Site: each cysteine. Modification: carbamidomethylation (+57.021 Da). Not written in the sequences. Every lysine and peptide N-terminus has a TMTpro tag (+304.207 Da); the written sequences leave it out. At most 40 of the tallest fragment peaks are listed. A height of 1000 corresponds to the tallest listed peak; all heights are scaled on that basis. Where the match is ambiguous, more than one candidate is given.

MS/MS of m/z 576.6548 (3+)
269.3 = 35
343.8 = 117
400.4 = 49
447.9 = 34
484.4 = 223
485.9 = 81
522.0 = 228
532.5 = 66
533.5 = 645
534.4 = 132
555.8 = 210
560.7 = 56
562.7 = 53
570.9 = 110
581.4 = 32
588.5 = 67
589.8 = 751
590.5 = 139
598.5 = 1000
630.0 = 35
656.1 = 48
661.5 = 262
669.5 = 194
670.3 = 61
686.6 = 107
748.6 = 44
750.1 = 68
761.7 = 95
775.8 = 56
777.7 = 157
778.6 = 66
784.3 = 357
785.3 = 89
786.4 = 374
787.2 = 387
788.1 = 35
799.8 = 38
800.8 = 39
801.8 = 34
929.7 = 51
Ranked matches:
1. LDQPGNLPGSNRR (99%)
Mods: only the fixed ones
Formula: C66[13C]7H123N23[15N]2O23
Calculated monoisotopic mass: 1726.9399 Da
Precursor mass error: +1.5 ppm
Cleavages seen: 8 of 12
Residues whose order the peaks leave open: G5-N6, P8-G9, S10-R12
Assigned peaks: y11(2+) 598.5, b2 533.5, b3 661.5, b7(2+) 522.0, y6-NH3 669.5, b12(2+) 777.7, y6(2+) 343.8, y6 686.6, y9(2+) 485.9, y4 532.5, y6-NH3 isotope 670.3, b6 929.7, y7(2+) 400.4, y12(2+) 656.1

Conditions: Sample from Homo sapiens. Sample details: strain: Ramos; material: cells. Protein digestion was performed with trypsin. The peptide ions were fragmented by CID. Fragment m/z values are accurate only to about 0.5.